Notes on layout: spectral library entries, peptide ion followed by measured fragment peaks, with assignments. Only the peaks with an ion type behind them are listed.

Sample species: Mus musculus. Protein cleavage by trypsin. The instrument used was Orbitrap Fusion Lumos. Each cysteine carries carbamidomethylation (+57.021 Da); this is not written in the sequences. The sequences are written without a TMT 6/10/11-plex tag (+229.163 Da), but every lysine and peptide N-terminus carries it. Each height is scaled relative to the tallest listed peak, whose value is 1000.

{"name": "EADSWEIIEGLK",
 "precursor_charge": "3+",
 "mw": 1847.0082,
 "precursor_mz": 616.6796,
 "mz_array": [1061.518, 1060.513, 947.431, 919.435, 818.382, 790.392, 789.513, 788.513, 675.424, 657.417, 632.310, 546.382, 545.278, 489.360, 376.276, 359.214, 243.134, 230.170, 227.176, 215.139, 159.092],
 "intensity_array": [177, 157, 967, 189, 361, 170, 157, 154, 482, 125, 537, 846, 437, 207, 1000, 141, 159, 940, 73, 155, 340],
 "assignment": ["b7+i", "b7", "b6", "a6", "b5", "a5", "y5+i", "y5", "y4", "y4-H2O", "b4", "y3", "b3", "y2", "y1", "b1", "internal EI", "tag ion", "internal II", "internal EI-CO", "W immonium"]}
Confidence: 0.99

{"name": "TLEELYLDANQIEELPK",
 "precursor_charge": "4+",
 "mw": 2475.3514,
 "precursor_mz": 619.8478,
 "mz_array": [1206.645, 1091.620, 978.536, 844.499, 815.472, 787.478, 715.458, 702.388, 674.391, 586.413, 573.346, 545.351, 473.329, 444.303, 429.173, 414.200, 392.183, 376.276, 331.219, 303.224, 277.155, 259.093, 249.160, 243.134, 243.109, 241.082, 237.168, 230.171, 229.118, 187.071, 159.077, 136.076],
 "intensity_array": [48, 71, 245, 100, 497, 43, 50, 581, 52, 87, 155, 44, 1000, 64, 33, 37, 47, 359, 41, 24, 42, 71, 31, 40, 71, 50, 181, 213, 37, 44, 27, 487],
 "assignment": ["b8", "b7", "b6", "y5", "b5", "a5", "y4", "b4", "a4", "y3", "b3", "a3", "y2", "b2", "internal DANQ", "internal LDAN", "internal YLD", "y1", "b1", "a1", "internal LY", "internal EE", "internal LY-CO", "internal LE", "internal NQ", "internal EE-H2O", "y2^2", "tag ion", "internal LD", "internal DA", "internal DA-CO", "Y immonium"]}
Confidence: 0.99

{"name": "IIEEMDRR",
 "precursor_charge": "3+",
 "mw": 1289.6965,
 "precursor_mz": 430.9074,
 "mz_array": [931.429, 818.346, 714.424, 689.304, 585.381, 560.261, 557.386, 474.732, 456.339, 429.221, 428.344, 353.669, 343.255, 331.220, 315.260, 314.194, 289.148, 243.134, 230.171, 215.140, 175.119, 166.114, 158.093, 157.109],
 "intensity_array": [80, 55, 130, 80, 273, 82, 63, 47, 399, 129, 77, 75, 757, 154, 365, 285, 129, 78, 1000, 65, 874, 711, 108, 81],
 "assignment": ["y7-NH3", "y6-NH3", "b4", "y5-NH3", "b3", "y4-NH3", "a3", "y7^2", "b2", "y3-NH3", "a2", "y5^2", "b1", "y2", "a1", "y2-NH3", "y4^2", "internal IE", "tag ion", "internal IE-CO", "y1", "y2^2", "y1-NH3", "y1-H2O"]}
Confidence: 0.99

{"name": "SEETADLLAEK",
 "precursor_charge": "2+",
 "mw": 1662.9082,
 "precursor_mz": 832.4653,
 "mz_array": [1288.647, 1159.604, 1088.567, 975.485, 947.487, 917.550, 862.400, 844.392, 823.458, 802.525, 747.373, 719.378, 689.441, 676.337, 658.326, 648.343, 576.357, 575.289, 547.294, 505.320, 446.246, 418.251, 376.277, 317.203, 300.156, 289.208, 288.120, 230.171],
 "intensity_array": [46, 82, 109, 311, 60, 51, 860, 68, 60, 171, 74, 37, 113, 169, 49, 67, 216, 228, 182, 169, 246, 120, 521, 141, 37, 82, 32, 1000],
 "assignment": ["b10", "b9", "b8", "b7", "a7", "y6", "b6", "b6-H2O", "precursor-H2O^2", "y5", "b5", "a5", "y4", "b4", "b4-H2O", "a4", "y3", "b3", "a3", "y2", "b2", "a2", "y1", "b1", "internal ADL", "a1", "internal TAD", "tag ion"]}
Confidence: 0.99

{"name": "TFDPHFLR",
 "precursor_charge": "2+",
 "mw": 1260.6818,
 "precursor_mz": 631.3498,
 "mz_array": [827.426, 799.430, 690.367, 669.384, 652.358, 593.314, 575.304, 572.332, 555.305, 495.272, 478.287, 460.277, 450.292, 435.272, 418.246, 414.217, 398.220, 382.188, 331.219, 303.224, 288.204, 285.135, 271.177, 261.160, 257.140, 235.119, 233.165, 230.171, 207.124, 175.119, 158.093, 120.081],
 "intensity_array": [38, 25, 112, 1000, 109, 695, 19, 19, 50, 38, 84, 14, 38, 36, 52, 51, 14, 104, 113, 55, 37, 59, 21, 28, 21, 394, 39, 240, 68, 218, 33, 39],
 "assignment": ["b5", "a5", "b4", "y5", "y5-NH3", "b3", "b3-H2O", "y4", "y4-NH3", "internal PHFL", "b2", "b2-H2O", "a2", "y3", "y3-NH3", "b5^2", "internal HFL", "internal PHF", "b1", "a1", "y2", "internal HF", "y2-NH3", "internal FL", "internal HF-CO", "internal PH", "internal FL-CO", "tag ion", "internal PH-CO", "y1", "y1-NH3", "F immonium"]}
Confidence: 0.99

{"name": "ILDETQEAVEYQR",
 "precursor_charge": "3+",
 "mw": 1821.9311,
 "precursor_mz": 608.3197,
 "mz_array": [1059.552, 1058.554, 895.433, 894.430, 801.457, 783.446, 765.390, 700.408, 694.352, 672.414, 595.284, 571.365, 466.241, 456.339, 343.254, 315.260, 292.129, 286.152, 230.170, 230.114, 212.103, 175.119, 158.092, 136.076],
 "intensity_array": [105, 92, 185, 173, 208, 222, 228, 754, 244, 148, 316, 1000, 340, 266, 379, 203, 126, 117, 320, 115, 87, 428, 127, 171],
 "assignment": ["b7+i", "b7", "y7+i", "y7", "b5", "b5-H2O", "y6", "b4", "y5", "a4", "y4", "b3", "y3", "b2", "b1", "a1", "internal YQ", "y2-NH3", "tag ion", "internal TQ", "internal TQ-H2O", "y1", "y1-NH3", "Y immonium"]}
Confidence: 0.99